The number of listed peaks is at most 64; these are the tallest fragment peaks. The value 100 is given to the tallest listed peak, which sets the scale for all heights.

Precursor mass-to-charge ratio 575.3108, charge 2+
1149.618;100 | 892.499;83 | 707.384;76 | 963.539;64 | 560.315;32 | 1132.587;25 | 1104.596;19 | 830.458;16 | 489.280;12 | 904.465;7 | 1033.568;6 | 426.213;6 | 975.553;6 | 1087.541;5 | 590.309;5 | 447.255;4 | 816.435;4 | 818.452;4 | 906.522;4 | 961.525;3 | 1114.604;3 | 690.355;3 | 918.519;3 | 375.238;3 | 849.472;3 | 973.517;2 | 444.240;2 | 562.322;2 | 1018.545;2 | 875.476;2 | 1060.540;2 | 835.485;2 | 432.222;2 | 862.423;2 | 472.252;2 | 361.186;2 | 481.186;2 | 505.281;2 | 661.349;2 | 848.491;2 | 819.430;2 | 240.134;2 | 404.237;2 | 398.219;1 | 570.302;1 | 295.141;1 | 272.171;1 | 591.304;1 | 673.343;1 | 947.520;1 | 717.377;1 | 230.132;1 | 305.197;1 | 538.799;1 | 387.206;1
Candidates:
- WAK[Carbamidomethyl]FANSLR: 75%
- another sequence or form: 25%
What each peak is:
m/z 230.132: a2
m/z 375.238: y3
m/z 426.213: b3-NH3
m/z 472.252: y4-NH3
m/z 489.280: y4
m/z 560.315: y5
m/z 590.309: b4
m/z 661.349: b5
m/z 690.355: y6-NH3
m/z 707.384: y6
m/z 862.423: b7
m/z 875.476: y7-NH3
m/z 892.499: y7
m/z 963.539: y8
m/z 1149.618: precursor

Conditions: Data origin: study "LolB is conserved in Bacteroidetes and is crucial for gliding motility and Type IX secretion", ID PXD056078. Species of origin: Flavobacterium johnsoniae. Digestion: trypsin. The peptides were measured on timsTOF Pro.